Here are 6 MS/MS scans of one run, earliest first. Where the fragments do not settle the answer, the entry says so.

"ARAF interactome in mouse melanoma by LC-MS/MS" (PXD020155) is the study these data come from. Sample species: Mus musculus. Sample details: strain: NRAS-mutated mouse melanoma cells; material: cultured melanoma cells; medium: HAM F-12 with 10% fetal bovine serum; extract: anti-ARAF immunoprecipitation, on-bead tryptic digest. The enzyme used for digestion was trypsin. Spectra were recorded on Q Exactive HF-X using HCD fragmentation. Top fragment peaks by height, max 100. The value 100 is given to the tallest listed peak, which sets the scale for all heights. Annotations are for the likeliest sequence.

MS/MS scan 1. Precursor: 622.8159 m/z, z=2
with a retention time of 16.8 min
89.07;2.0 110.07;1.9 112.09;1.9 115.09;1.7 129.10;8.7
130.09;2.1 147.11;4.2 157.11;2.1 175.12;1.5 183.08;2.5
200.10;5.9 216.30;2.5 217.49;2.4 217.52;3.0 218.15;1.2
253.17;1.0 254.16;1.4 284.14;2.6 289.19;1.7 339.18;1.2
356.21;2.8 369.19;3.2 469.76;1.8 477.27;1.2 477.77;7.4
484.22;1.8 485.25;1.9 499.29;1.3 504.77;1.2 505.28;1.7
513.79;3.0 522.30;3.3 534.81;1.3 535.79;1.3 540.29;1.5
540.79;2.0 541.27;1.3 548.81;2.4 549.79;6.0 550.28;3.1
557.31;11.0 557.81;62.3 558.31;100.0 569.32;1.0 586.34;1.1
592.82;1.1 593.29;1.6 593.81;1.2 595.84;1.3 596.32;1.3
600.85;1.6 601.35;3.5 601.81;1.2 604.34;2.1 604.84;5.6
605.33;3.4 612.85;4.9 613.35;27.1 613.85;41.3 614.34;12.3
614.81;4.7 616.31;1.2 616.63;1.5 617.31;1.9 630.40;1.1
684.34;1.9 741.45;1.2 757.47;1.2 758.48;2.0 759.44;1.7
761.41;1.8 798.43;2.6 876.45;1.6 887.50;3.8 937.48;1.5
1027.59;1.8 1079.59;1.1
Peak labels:
y2 +HQ	284.14
y5 +AHL	605.33
y6 +R	761.41
y7 +D	876.45
b2 +RP	254.16
b3 +D	369.19
b4 +D	484.22
b9²⁺	549.79
b9-NH3²⁺	541.27
immonium H	110.07
immonium R-NH3	112.09
Peptide call: RPDDRAHLHQ
How sure: 90%
Modifications: none
Monoisotopic mass: 1243.6170 Da
Precursor mass error: +0.2 ppm
Order not fixed by the main ion series: R1-P2, A6-L8
Another precursor seems to contribute: AQREQAIRAAK/2 at m/z 621.36, with y1 147.11, b2 200.10, y2 218.15, y3 289.19, b3 356.21, b4 485.25, y7 757.47

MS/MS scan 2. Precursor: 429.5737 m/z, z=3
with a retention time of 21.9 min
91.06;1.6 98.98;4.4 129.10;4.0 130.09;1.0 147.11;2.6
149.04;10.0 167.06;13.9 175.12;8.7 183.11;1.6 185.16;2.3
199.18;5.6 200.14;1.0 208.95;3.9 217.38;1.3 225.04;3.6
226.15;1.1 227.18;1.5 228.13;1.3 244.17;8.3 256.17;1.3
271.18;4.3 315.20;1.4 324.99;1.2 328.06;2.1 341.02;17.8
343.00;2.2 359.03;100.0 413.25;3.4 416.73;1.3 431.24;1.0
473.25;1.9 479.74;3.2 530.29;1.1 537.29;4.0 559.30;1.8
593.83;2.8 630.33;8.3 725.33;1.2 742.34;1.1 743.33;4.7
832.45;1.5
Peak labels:
y1 +K	147.11
y7	832.45
y7²⁺	416.73
y9²⁺ +QV	530.29
b2 +LN	228.13
y1-H2O	129.10
y1-NH3	130.09
a2	200.14
Peptide call: LNQVSNNIKEK
How sure: 90%
Modifications: none
Monoisotopic mass: 1285.6990 Da
Precursor mass error: +0.2 ppm
Order not fixed by the main ion series: L1-N2, Q3-V4, S5-E10

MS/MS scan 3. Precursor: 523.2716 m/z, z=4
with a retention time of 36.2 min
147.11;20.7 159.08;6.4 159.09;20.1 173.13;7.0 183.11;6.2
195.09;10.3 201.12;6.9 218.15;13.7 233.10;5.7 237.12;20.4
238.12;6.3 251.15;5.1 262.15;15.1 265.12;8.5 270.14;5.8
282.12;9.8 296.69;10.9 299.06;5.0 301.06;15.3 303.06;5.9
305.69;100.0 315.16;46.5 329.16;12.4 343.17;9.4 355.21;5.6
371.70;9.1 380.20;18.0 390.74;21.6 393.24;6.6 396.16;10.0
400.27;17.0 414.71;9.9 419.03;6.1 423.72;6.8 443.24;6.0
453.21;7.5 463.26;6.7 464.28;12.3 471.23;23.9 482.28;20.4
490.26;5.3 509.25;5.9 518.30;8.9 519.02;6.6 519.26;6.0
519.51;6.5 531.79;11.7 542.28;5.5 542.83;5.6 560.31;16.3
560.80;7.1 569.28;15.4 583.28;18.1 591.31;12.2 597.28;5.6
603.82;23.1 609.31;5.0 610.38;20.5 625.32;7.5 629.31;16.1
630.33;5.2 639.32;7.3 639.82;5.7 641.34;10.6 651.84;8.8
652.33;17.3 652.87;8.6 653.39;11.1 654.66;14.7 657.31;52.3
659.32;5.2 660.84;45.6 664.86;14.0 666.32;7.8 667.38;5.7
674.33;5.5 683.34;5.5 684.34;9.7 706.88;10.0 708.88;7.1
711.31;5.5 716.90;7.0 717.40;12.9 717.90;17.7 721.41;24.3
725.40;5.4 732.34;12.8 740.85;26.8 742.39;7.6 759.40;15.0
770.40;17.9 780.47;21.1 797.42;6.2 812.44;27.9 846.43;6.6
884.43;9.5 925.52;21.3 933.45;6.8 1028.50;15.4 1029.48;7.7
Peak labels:
y1 +K	147.11
y2 +A	218.15
y3 +H	355.21
y5 +VR	610.38
y5²⁺	305.69
y6 +D	725.40
y7 +S	812.44
y8 +I	925.52
y8²⁺	463.26
y9²⁺ +H	531.79
y10²⁺ +G	560.31
y11²⁺ +S	603.82
y12²⁺ +N	660.84
b3 +DAR	343.17
b4 +Q	471.23
b5 +W	657.31
b5²⁺	329.16
b6 +L	770.40
b7 +N	884.43
b9 +SG	1028.50
b10²⁺ +H	583.28
b11²⁺ +I	639.82
b12²⁺ +S	683.34
b13²⁺ +D	740.85
y2-NH3	201.12
y12-H2O²⁺	651.84
y12-NH3²⁺	652.33
y13-NH3²⁺	708.88
b12-H2O²⁺	674.33
b13-NH3²⁺	732.34
a2	159.08
a4	443.24
a5	629.31
a6	742.39
parent-NH3⁴⁺	519.02
GH internal	195.09
HI internal	251.15
SGH internal	282.12
VRH internal	393.24
NSGH internal	396.16
HISD internal	453.21
VRHA internal	464.28
ARQW internal	542.28
immonium W	159.09
Peptide call: DARQWLNSGHISDVRHAK
How sure: 99%
Modifications: none
Monoisotopic mass: 2089.0566 Da
Precursor mass error: +0.3 ppm
Order not fixed by the main ion series: D1-R3, V14-R15

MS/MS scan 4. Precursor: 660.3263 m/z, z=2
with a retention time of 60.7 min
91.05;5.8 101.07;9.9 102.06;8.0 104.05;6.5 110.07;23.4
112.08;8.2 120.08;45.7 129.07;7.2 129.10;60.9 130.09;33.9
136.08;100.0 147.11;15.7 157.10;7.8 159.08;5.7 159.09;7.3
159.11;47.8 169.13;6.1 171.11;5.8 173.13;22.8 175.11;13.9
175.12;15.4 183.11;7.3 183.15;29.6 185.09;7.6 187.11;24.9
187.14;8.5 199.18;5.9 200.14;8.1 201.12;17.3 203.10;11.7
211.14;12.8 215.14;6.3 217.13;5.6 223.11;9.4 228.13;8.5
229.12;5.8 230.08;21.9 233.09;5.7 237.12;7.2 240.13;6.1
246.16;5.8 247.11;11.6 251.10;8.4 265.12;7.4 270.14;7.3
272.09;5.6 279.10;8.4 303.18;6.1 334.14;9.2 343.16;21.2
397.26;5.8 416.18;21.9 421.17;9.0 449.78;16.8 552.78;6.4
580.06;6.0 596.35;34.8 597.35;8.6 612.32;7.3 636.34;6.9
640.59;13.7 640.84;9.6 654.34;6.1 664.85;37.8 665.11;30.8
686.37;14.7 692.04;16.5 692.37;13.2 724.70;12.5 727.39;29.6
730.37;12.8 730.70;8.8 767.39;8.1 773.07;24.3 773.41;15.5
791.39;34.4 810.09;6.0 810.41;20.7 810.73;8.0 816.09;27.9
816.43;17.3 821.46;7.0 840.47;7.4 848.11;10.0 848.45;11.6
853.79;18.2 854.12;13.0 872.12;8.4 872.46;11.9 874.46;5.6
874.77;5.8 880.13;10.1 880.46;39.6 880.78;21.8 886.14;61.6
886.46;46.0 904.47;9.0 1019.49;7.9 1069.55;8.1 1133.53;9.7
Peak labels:
y1 +R	175.12
y2 +A	246.16
y3 +G	303.18
y7	791.39
y8 +I	904.47
y9 +D	1019.49
y10 +N	1133.53
b2 +SV	187.11
b4 +ND	416.18
y7-CH4SO	727.39
y10-CH4SO	1069.55
a2	159.11
immonium M	104.05
Peptide call: SVNDIM(ox)PMIGAR
How sure: 60%
Next best: SVNDIMPM(ox)IGAR - 30%
The fragments leave the site open.

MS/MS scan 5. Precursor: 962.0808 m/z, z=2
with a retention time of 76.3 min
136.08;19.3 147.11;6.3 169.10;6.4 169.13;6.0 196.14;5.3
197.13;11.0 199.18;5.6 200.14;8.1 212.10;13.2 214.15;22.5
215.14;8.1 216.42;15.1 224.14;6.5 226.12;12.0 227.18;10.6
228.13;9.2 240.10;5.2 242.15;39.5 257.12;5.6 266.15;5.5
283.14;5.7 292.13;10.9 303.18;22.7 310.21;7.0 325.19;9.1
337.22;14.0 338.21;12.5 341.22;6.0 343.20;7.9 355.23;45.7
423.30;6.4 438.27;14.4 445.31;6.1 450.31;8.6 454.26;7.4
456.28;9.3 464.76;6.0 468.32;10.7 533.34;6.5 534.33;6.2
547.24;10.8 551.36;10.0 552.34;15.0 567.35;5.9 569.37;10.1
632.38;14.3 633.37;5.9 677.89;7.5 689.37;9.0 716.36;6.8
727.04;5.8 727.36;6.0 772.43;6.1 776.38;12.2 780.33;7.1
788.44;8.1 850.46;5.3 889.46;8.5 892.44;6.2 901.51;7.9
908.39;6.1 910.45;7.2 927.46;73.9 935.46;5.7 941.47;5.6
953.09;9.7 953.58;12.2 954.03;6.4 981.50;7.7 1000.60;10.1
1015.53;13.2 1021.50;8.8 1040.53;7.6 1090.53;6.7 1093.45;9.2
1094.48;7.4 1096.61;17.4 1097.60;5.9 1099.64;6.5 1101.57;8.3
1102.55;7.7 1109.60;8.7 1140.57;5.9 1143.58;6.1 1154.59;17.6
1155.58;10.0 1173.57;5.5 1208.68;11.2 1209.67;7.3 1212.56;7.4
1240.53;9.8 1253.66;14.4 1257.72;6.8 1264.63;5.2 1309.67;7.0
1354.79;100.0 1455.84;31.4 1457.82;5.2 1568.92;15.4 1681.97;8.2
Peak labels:
y1 +K	147.11
y4 +AKV	445.31
y6 +ED	689.37
y7 +V	788.44
y9 +VI	1000.60
y12 +SAV	1257.72
y13 +P	1354.79
y13²⁺	677.89
y14 +T	1455.84
y15 +L	1568.92
b2 +QL	242.15
b3 +L	355.23
b4 +L	468.32
b5 +T	569.37
b2-H2O	224.14
b3-H2O	337.22
b3-NH3	338.21
b4-H2O	450.31
b5-H2O	551.36
b5-NH3	552.34
a2	214.15
parent-NH3²⁺	953.58
PSAVV internal	454.26
PSAVVI internal	567.35
Peptide call: QLLLTPSAVVIVEDAKVK
How sure: 99%
Modifications: none
Monoisotopic mass: 1922.1452 Da
Precursor mass error: +1.0 ppm
Order not fixed by the main ion series: Q1-L2, S7-V9, V10-I11, E13-D14, A15-V17

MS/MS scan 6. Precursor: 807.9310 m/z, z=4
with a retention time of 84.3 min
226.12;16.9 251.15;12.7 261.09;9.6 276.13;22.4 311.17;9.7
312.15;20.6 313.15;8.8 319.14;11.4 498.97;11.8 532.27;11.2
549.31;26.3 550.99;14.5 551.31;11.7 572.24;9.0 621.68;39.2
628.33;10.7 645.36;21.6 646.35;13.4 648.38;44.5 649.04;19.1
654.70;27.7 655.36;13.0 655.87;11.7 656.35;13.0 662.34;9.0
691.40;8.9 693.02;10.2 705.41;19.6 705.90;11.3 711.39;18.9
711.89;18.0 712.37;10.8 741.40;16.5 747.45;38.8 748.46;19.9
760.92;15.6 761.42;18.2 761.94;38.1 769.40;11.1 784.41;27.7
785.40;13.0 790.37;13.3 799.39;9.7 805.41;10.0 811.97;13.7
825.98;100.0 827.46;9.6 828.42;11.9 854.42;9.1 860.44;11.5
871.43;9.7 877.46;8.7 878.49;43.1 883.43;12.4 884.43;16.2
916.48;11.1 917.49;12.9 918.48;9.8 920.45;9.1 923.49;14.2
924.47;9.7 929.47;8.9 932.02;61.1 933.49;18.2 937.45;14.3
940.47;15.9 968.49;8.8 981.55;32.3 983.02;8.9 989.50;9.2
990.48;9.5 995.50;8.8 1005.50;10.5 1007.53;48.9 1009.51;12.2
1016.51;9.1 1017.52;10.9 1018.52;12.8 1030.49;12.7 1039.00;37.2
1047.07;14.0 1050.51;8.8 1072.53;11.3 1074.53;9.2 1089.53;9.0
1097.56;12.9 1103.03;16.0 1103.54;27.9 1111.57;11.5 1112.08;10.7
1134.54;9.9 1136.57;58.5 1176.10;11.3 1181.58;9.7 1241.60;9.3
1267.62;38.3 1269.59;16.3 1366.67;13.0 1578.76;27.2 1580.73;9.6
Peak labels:
y5	549.31
y6 +V	648.38
y7 +V	747.45
y8 +M	878.49
y9 +E	1007.53
y10 +E	1136.57
y11 +M	1267.62
y12 +V	1366.67
y14 +PD	1578.76
b11²⁺	655.87
b12²⁺ +V	705.41
b13²⁺ +I	761.94
b14²⁺ +Q	825.98
b14³⁺	550.99
b16²⁺ +PD	932.02
b16³⁺	621.68
b17²⁺ +V	981.55
b17³⁺	654.70
b18²⁺ +M	1047.07
b19³⁺ +E	741.40
b20³⁺ +E	784.41
y5-NH3	532.27
b8-NH3	923.49
PQ internal	226.12
ME internal	261.09
QF internal	276.13
PDV internal	312.15
PDVME internal	572.24
Peptide call: ARPQFRPSIKEVIQPDVMEEMVVSCVIK
How sure: 90%
Modifications: none
Monoisotopic mass: 3227.6869 Da
Precursor mass error: +2.5 ppm
Order not fixed by the main ion series: A1-E11, P15-D16, S24-K28